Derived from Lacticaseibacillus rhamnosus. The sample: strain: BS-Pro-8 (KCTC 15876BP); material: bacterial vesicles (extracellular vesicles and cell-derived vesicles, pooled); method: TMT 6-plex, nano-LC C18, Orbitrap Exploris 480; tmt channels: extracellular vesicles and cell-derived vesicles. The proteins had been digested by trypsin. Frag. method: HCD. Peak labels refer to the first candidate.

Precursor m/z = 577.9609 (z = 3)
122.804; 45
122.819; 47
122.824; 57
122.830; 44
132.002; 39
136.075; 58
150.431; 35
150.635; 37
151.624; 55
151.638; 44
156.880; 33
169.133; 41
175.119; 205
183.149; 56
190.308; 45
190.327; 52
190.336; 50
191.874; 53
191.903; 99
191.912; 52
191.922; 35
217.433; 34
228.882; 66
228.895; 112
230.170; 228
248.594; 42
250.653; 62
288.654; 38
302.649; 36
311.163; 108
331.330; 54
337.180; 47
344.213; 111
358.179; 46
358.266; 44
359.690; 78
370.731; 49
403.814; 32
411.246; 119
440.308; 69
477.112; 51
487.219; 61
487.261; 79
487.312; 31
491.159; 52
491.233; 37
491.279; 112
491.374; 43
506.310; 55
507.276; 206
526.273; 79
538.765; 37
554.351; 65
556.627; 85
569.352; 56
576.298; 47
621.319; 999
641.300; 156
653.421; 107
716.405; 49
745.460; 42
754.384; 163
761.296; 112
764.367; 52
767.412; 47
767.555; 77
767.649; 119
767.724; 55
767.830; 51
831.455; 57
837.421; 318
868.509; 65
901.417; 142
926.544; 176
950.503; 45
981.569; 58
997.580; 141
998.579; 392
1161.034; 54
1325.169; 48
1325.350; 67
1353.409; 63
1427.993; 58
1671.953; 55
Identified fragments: y1 +R 175.119, y3 +VH 411.246, y4 +D 526.273, y5 +D 641.300, y6 +I 754.384, y7 +M[Oxidation] 901.417, b1 +[TMT6plex]-N 344.213, b2 +Y 507.276, b3 +N 621.319, b5 +PL 831.455, y7-CH4SO 837.421, y8-CH4SO 950.503, precursor-CH4SO(3+) 556.627, internal PLM[Oxidation] 358.179, Y immonium 136.075, whole tag 230.170
Sequence: [TMT6plex]-NYNPLM[Oxidation]IDDVHR
Confidence: 0.99
Elemental formula: C72[13C]4H119N20[15N]O23S | Cleavages seen: 9 of 11 | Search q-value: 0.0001 | Precursor neutral mass: 1730.861 Da | Residues whose order the peaks leave open: P4-L5, V10-H11